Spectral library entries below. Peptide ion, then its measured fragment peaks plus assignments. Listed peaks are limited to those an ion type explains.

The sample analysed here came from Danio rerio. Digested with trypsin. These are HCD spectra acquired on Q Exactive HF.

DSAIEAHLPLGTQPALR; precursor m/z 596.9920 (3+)
<pre>
159.0772=0.081 <int(SA)>
175.0714=0.311 <a2>
175.1191=0.166 <y1>
185.0556=0.323 <b2-H2O>
203.0660=0.229 <b2>
228.6516=0.136 <y4²⁺>
251.1515=0.111 <int(HL)>
256.0937=0.513 <b3-H2O>
274.1039=0.239 <b3>
322.1867=0.086 <int(AHL)>
338.1457=0.277 <int(EAH)>
451.2303=0.274 <int(IEAH)>
456.2928=0.995 <y4>
476.7812=0.106 <y9²⁺>
584.3514=0.178 <y5>
724.3210=0.134 <b7>
742.4191=0.250 <y7>
758.4367=0.146 <y14²⁺>
793.9601=0.119 <y15²⁺>
837.4106=0.248 <b8>
855.5016=0.084 <y8>
934.5476=0.139 <y9-H2O>
935.5305=0.090 <y9-NH3>
952.5582=1.000 <y9>
</pre>
Confidence: secure